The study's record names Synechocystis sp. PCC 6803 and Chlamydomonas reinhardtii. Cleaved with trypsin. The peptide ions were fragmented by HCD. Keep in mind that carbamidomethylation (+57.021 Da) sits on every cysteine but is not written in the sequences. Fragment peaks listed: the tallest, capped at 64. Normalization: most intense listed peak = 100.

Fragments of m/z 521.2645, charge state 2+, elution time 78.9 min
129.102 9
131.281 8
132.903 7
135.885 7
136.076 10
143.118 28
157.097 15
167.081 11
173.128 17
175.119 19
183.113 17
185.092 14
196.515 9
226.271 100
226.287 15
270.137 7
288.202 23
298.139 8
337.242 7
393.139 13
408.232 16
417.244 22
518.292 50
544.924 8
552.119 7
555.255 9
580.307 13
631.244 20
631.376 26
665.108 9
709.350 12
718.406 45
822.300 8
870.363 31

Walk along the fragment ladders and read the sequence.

Precursor m/z = 521.2645, charge = 2+, neutral mass = 1040.514 Da.

y ions, from the C-terminus, starting at water plus a proton (19.018):
y1 175.119: +156.101 = R
y2 288.202: +113.083 = L/I
y3 417.244: +129.042 = E
y4 518.292: +101.048 = T
y5 631.376: +113.084 = L/I
y6 718.406: +87.030 = S
From: last y ion; to: whole peptide (MH+); difference: 323.12 = a gap, left open

These steps get as far as <323.12>SLTELR, leaving the gaps open. Any L could be I.

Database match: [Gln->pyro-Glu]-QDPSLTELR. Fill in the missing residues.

- [Gln->pyro-Glu]-QDP: calculated 323.112, observed 323.12
Its calculated mass is 1040.514 Da, and the precursor gives 1040.514.

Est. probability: 99%
Fragment ions: 175.119 -> y_1 | 288.202 -> y_2 | 393.139 -> b_4-H2O | 408.232 -> y_7²⁺ | 417.244 -> y_3 | 518.292 -> y_4 | 631.376 -> y_5 | 718.406 -> y_6